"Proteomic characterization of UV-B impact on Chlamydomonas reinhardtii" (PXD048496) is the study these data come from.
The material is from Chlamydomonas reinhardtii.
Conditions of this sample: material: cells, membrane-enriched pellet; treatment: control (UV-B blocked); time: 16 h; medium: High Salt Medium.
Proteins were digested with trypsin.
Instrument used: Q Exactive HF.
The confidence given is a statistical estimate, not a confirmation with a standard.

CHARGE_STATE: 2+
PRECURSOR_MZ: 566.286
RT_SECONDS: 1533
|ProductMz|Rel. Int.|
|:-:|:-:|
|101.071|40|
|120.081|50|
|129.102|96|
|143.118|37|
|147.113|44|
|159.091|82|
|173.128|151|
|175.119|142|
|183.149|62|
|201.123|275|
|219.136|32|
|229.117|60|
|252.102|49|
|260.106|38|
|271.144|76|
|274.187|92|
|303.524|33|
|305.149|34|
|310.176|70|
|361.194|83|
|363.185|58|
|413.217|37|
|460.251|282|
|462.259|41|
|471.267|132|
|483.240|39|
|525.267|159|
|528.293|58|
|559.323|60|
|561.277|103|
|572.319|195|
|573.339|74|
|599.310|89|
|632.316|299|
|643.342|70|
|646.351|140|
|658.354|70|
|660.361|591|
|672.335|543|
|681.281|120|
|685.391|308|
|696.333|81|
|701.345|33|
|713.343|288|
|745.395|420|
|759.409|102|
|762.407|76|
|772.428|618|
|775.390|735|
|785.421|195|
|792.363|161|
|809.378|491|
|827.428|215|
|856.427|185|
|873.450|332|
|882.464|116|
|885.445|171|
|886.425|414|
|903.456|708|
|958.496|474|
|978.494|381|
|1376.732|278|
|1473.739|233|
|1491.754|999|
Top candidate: DLQDSLGEVR
Confidence: near certain
Chemical formula: C46H78N14O19 | Theoretical neutral mass: 1130.5568 Da | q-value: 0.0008 | Protein match: Sas10 C-terminal domain-containing protein (CHLRE_09g394399v5, A0A2K3DEF5) | Protein's organism: Chlamydomonas reinhardtii | Neutral mass: 1130.557 Da
Identified fragments: 775.39 is y7, 903.46 is y8, 660.36 is y6, 886.43 is y8-NH3, 460.25 is y4, 201.12 is a2, 885.45 is y8-H2O, 175.12 is y1, 274.19 is y2, 573.34 is y5, 643.34 is y6-NH3, 229.12 is b2, 101.07 is immonium Q